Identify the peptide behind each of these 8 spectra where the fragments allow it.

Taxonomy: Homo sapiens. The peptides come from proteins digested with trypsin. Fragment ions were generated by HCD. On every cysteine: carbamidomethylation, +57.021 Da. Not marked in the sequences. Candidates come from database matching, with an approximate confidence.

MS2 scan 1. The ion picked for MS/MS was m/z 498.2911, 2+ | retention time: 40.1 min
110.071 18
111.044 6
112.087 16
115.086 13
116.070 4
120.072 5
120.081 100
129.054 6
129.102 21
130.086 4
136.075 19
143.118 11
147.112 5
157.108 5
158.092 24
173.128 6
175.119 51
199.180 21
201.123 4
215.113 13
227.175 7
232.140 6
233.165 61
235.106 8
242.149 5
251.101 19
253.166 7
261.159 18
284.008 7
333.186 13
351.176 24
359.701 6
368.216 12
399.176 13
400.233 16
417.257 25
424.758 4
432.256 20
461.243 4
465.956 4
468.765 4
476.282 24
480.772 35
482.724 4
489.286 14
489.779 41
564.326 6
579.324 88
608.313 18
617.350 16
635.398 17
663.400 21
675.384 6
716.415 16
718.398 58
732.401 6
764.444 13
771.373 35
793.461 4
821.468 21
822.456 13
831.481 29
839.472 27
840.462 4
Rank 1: FLRFVTGR, probability 99%
Precursor error: -3.6 ppm; Share of listed intensity explained: 62%; Measured neutral mass: 994.568 Da
Ions assigned:
175.119,y1 +R
232.140,y2 +G
333.186,y3 +T
432.256,y4 +V
579.324,y5 +F
368.216,y6²⁺ +R
424.758,y7²⁺ +L
261.159,b2 +FL
417.257,b3 +R
564.326,b4 +F
663.400,b5 +V
764.444,b6 +T
821.468,b7 +G
157.108,y1-H2O
158.092,y1-NH3
215.113,y2-NH3
718.398,y6-NH3
359.701,y6-NH3²⁺
831.481,y7-NH3
400.233,b3-NH3
233.165,a2
635.398,a5
489.286,prec-H2O²⁺
489.779,prec-NH3²⁺
173.128,internal-VT-CO
201.123,internal-VT
112.087,R-NH3 immonium
120.081,F immonium

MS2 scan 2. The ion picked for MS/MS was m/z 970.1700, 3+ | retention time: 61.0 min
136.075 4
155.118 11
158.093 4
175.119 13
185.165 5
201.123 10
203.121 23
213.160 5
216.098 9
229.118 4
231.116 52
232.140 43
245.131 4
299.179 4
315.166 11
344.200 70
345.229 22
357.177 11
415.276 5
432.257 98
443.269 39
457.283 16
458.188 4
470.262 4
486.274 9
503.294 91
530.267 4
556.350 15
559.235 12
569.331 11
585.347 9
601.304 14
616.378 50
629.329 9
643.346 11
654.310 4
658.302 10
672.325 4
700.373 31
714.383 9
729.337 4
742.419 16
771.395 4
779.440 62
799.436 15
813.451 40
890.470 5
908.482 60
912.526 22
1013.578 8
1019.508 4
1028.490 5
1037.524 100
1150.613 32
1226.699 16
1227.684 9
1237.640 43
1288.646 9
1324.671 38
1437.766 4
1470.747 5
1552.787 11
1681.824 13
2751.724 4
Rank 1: VMLVIDAAVTNVEDLSSLEEYLASLGR selected as M+1, probability 85%; alternatively another sequence or form, probability 15%
Share of listed intensity explained: 83%; Measured neutral mass: 2907.488 Da (M+1 peak)
Ions assigned:
175.119,y1 +R
232.140,y2 +G
345.229,y3 +L
432.257,y4 +S
503.294,y5 +A
616.378,y6 +L
779.440,y7 +Y
908.482,y8 +E
1037.524,y9 +E
1150.613,y10 +L
1237.640,y11 +S
1324.671,y12 +S
1437.766,y13 +L
1552.787,y14 +D
1681.824,y15 +E
231.116,b2 +VM
344.200,b3 +L
443.269,b4 +V
556.350,b5 +I
742.419,b7 +DA
813.451,b8 +A
912.526,b9 +V
1013.578,b10 +T
1470.747,b14
158.093,y1-NH3
486.274,y5-NH3
890.470,y8-H2O
1019.508,y9-H2O
203.121,a2
415.276,a4
185.165,internal-LV-CO
201.123,internal-VT
213.160,internal-LV
216.098,internal-TN
229.118,internal-ID
245.131,internal-ML
315.166,internal-VTN
357.177,internal-DAAV
457.283,internal-MLVI
458.188,internal-NVED
136.075,Y immonium

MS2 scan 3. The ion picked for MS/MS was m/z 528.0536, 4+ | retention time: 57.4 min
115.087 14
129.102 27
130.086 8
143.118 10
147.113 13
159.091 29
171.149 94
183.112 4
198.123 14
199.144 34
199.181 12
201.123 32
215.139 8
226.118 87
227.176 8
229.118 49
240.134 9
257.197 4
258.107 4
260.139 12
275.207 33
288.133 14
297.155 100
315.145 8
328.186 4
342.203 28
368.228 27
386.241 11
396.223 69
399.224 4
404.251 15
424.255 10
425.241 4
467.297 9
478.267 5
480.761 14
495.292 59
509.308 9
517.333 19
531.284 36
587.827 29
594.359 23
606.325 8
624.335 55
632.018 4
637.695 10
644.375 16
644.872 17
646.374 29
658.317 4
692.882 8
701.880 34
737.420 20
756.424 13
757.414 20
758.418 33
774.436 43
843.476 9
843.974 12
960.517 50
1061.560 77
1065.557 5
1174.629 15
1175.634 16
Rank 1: VVPQAVLDLLTWQELEKK, probability 99%
Precursor error: -1.3 ppm; Share of listed intensity explained: 89%; Measured neutral mass: 2108.185 Da
Ions assigned:
147.113,y1 +K
275.207,y2 +K
404.251,y3 +E
517.333,y4 +L
646.374,y5 +E
774.436,y6 +Q
960.517,y7 +W
480.761,y7²⁺
1061.560,y8 +T
531.284,y8²⁺
587.827,y9²⁺ +L
701.880,y11²⁺ +DL
758.418,y12²⁺ +L
843.476,y14²⁺ +AV
637.695,y16³⁺ +PQ
199.144,b2 +VV
424.255,b4 +PQ
495.292,b5 +A
594.359,b6 +V
129.102,y1-H2O
130.086,y1-NH3
257.197,y2-H2O
386.241,y3-H2O
756.424,y6-H2O
757.414,y6-NH3
692.882,y11-H2O²⁺
478.267,b5-NH3
171.149,a2
467.297,a5
198.123,internal-PQ-CO
199.181,internal-LL-CO
201.123,internal-LD-CO
215.139,internal-LT
226.118,internal-PQ
227.176,internal-LL
229.118,internal-LD
258.107,internal-QE
260.139,internal-TW-CO
288.133,internal-TW
297.155,internal-PQA
315.145,internal-WQ
328.186,internal-VLD
342.203,internal-LDL
396.223,internal-VPQA
399.224,internal-AVLD
509.308,internal-PQAVL
624.335,internal-PQAVLD
159.091,W immonium
843.974,y14²⁺+i

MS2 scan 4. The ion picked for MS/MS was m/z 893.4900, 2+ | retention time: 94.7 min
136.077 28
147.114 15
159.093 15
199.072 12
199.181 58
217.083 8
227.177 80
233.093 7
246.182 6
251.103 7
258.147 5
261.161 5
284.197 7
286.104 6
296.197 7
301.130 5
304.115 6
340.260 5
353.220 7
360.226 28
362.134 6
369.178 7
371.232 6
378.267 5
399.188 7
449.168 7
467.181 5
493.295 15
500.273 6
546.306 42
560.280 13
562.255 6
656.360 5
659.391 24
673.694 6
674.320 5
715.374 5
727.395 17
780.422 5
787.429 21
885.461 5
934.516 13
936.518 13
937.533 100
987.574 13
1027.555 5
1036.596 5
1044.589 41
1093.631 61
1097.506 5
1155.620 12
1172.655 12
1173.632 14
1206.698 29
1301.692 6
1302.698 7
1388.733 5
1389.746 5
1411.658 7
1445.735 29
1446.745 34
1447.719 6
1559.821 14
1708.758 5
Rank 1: ILLGSEQGSLQLWNVK selected as M+1, probability 50%; alternatively ILLGSEQ(deam)GSLQLWNVK, probability 40%
Deamidation and a 13C precursor both add about 1 Da.
Measured neutral mass: 1784.965 Da (M+1 peak)
Ions assigned (top candidate):
147.114,y1 +K
246.182,y2 +V
360.226,y3 +N
546.306,y4 +W
659.391,y5 +L
987.574,y8 +SLQ
1044.589,y9 +G
1172.655,y10 +Q
1301.692,y11 +E
1388.733,y12 +S
1445.735,y13 +G
227.177,b2 +IL
340.260,b3 +L
1027.555,y9-NH3
1155.620,y10-NH3
780.422,b8-H2O
199.181,a2
199.072,internal-SE-H2O
217.083,internal-SE
258.147,internal-LGS
284.197,internal-LLG
301.130,internal-WN
371.232,internal-LLGS
159.093,W immonium
1302.698,y11+i
1389.746,y12+i
1446.745,y13+i

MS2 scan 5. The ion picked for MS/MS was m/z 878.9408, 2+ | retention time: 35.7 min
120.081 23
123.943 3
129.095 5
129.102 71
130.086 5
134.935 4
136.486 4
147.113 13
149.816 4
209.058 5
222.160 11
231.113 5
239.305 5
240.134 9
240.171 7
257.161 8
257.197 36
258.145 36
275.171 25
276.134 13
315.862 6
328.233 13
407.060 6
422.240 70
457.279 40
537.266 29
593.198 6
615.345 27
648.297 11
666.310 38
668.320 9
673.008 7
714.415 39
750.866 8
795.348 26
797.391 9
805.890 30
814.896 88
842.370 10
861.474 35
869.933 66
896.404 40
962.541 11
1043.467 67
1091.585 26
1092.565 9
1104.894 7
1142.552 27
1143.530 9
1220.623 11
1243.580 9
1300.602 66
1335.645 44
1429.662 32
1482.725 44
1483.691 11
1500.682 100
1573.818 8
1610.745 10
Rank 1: KKAEGTVFTEEDFQK, probability 99%
Precursor error: -0.5 ppm; Share of listed intensity explained: 89%; Measured neutral mass: 1755.867 Da
Ions assigned:
147.113,y1 +K
275.171,y2 +Q
422.240,y3 +F
537.266,y4 +D
666.310,y5 +E
795.348,y6 +E
896.404,y7 +T
1043.467,y8 +F
1142.552,y9 +V
1243.580,y10 +T
1300.602,y11 +G
1429.662,y12 +E
1500.682,y13 +A
814.896,y14²⁺ +K
257.197,b2 +KK
328.233,b3 +A
457.279,b4 +E
615.345,b6 +GT
714.415,b7 +V
861.474,b8 +F
962.541,b9 +T
1091.585,b10 +E
1220.623,b11 +E
1335.645,b12 +D
668.320,b12²⁺
1482.725,b13 +F
1610.745,b14 +Q
805.890,b14²⁺
129.102,y1-H2O
130.086,y1-NH3
257.161,y2-H2O
258.145,y2-NH3
648.297,y5-H2O
240.171,b2-NH3
869.933,prec-H2O²⁺
276.134,internal-FQ
120.081,F immonium

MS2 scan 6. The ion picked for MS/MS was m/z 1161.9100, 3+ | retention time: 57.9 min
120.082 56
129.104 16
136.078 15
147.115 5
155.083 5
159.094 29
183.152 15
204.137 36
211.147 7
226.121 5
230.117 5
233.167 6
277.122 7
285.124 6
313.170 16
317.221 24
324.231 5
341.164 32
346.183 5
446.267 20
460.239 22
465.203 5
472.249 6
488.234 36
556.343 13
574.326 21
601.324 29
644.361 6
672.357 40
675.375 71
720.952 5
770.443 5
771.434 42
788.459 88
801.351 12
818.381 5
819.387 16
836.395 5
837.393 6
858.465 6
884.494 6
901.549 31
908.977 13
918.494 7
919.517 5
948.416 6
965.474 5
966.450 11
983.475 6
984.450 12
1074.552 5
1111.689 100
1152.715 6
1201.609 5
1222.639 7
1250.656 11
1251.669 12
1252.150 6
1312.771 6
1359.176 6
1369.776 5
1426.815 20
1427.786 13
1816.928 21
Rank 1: (ac)-NSTFESVAFPGWFIAVSSEGGCPLILTQELGK, probability 90%
Precursor error: +0.4 ppm; Share of listed intensity explained: 69%; Measured neutral mass: 3482.708 Da
Ions assigned:
147.115,y1 +K
204.137,y2 +G
317.221,y3 +L
446.267,y4 +E
574.326,y5 +Q
675.375,y6 +T
788.459,y7 +L
901.549,y8 +I
1111.689,y10 +PL
556.343,y10²⁺
129.104,y1-H2O
770.443,y7-H2O
771.434,y7-NH3
155.083,internal-PG
183.152,internal-PL-CO
211.147,internal-PL
230.117,internal-TQ
277.122,internal-FE
324.231,internal-PLI
341.164,internal-PGW
465.203,internal-STFE
472.249,internal-LTQE
488.234,internal-FPGW
601.324,internal-PGWFI
672.357,internal-PGWFIA
120.082,F immonium
159.094,W immonium

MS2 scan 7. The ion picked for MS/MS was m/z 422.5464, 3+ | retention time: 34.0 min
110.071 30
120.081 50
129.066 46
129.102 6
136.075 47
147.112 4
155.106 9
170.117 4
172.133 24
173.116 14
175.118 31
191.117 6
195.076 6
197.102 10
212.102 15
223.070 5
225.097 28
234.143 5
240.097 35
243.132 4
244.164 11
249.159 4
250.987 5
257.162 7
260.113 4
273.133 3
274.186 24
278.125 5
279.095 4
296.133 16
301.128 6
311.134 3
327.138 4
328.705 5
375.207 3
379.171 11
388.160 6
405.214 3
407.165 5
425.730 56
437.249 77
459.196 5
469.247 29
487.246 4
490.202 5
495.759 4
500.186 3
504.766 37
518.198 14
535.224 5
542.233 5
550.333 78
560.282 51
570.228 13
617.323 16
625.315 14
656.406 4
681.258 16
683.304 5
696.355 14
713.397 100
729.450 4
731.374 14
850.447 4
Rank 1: Q(deam)QASHYLYVR, probability 80%; alternatively QQ(deam)ASHYLYVR, probability 20%
The doubt is over which residue is modified.
Measured neutral mass: 1264.617 Da
Ions assigned (top candidate):
175.118,y1 +R
274.186,y2 +V
437.249,y3 +Y
550.333,y4 +L
713.397,y5 +Y
850.447,y6 +H
425.730,y6²⁺
469.247,y7²⁺ +S
504.766,y8²⁺ +A
257.162,y2-NH3
495.759,y8-H2O²⁺
560.282,y9-NH3²⁺
240.097,b2-H2O
311.134,b3-H2O
535.224,b5-H2O
197.102,internal-SH-CO
225.097,internal-SH
273.133,internal-HY-CO
278.125,internal-ASH-H2O
296.133,internal-ASH
301.128,internal-HY
388.160,internal-SHY
459.196,internal-ASHY
110.071,H immonium
136.075,Y immonium

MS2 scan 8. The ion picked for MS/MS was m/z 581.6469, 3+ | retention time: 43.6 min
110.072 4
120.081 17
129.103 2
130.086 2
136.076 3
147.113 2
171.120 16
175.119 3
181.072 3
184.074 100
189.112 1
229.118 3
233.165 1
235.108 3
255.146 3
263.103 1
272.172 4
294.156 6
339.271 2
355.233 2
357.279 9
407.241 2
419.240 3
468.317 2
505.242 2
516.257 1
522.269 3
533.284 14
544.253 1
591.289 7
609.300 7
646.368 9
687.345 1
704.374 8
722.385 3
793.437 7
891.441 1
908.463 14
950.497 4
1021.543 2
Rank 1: (carb)-HLIDSLIDFLNFPR, probability 99%
Precursor error: +2.1 ppm; Share of listed intensity explained: 48%; Measured neutral mass: 1741.919 Da
Ions assigned:
175.119,y1 +R
272.172,y2 +P
419.240,y3 +F
533.284,y4 +N
646.368,y5 +L
793.437,y6 +F
908.463,y7 +D
1021.543,y8 +I
181.072,b1 +(carb)-H
294.156,b2 +L
407.241,b3 +I
522.269,b4 +D
609.300,b5 +S
722.385,b6 +L
950.497,b8 +ID
255.146,y2-NH3
516.257,y4-NH3
891.441,y7-NH3
591.289,b5-H2O
704.374,b6-H2O
229.118,internal-ID
235.108,internal-DF-CO
263.103,internal-DF
110.072,H immonium
120.081,F immonium